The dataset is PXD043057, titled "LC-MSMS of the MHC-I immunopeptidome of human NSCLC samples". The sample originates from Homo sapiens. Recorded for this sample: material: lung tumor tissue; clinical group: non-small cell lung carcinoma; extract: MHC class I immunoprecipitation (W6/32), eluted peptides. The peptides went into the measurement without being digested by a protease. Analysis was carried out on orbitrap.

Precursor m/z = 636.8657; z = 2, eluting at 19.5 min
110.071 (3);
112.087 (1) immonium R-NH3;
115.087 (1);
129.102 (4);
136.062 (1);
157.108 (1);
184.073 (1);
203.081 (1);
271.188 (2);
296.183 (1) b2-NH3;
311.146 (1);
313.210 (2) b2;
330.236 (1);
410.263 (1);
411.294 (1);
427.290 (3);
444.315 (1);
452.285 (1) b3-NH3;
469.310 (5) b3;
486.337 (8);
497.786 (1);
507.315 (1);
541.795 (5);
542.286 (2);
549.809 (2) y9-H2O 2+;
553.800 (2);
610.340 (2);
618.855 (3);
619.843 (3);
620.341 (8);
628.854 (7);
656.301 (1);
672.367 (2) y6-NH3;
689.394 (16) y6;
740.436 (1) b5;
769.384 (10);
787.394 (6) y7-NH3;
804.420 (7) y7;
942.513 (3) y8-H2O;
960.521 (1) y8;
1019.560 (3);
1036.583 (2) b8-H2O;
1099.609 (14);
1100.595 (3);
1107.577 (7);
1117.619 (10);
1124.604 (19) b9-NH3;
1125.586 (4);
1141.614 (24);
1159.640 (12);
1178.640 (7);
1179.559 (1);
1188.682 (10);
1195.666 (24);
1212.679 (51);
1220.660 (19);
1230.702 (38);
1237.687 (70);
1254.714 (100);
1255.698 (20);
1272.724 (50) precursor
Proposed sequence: RRRDRINSSL (confidence 0.99)
Modifications: none; Precursor mass error: -0.2 ppm; Share of listed intensity explained: 20%; Protein match: Hairy/enhancer-of-split related with YRPW motif-like protein (HEYL, Q9NQ87); Position in protein: 54-63; Residues whose order the peaks leave open: I6-L10